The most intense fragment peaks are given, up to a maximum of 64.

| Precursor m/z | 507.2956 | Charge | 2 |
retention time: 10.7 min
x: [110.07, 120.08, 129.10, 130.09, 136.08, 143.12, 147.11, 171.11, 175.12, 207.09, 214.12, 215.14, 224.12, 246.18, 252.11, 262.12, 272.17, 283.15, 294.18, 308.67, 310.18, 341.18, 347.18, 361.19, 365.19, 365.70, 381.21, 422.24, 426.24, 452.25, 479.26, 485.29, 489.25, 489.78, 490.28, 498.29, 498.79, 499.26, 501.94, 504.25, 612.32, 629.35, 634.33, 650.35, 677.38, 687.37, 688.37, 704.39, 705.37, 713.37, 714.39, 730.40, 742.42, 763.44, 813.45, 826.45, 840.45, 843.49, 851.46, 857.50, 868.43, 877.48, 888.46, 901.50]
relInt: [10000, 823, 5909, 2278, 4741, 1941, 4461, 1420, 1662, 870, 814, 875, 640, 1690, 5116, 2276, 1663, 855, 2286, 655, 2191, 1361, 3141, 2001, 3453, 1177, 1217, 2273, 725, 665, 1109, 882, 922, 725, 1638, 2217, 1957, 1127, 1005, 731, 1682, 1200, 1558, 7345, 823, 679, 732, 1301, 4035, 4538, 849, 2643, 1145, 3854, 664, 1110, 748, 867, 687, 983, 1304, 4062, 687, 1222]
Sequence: GLITNSRPR [0.99]
Mods: none; Formula: C42H76N16O13; Calculated mass: 1012.5778 Da; Intensity explained: 22%; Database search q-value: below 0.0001
Assignments: y(6)-NH3 713.37, y(6) 730.40, y(7)^2 422.24, precursor-H2O^2 498.29, precursor-NH3^2 498.79, a(2) 143.12, y(5)-NH3 612.32, y(2) 272.17, y(1) 175.12, b(2) 171.11, y(5) 629.35, y(6)^2 365.70, b(7) 742.42, y(7)-NH3 826.45, y(7) 843.49
Looks chimeric with: HNIPTAAYK [z=2] - y(1) 147.11, b(2) 252.11, y(2) 310.18, b(3) 365.19, y(3) 381.21, y(4) 452.25, b(6) 634.33, y(6) 650.35, b(7) 705.37, y(7) 763.44, b(8) 868.43, y(8) 877.48

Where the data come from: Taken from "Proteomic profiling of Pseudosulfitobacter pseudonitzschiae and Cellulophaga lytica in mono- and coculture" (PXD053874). Species listed for the study: Cellulophaga lytica and Pseudosulfitobacter pseudonitzschiae. Experimental condition: material: cells from agar colonies; medium: RMAR agar (1.2% agar). Digest: trypsin. These are HCD spectra acquired on Orbitrap Exploris 480.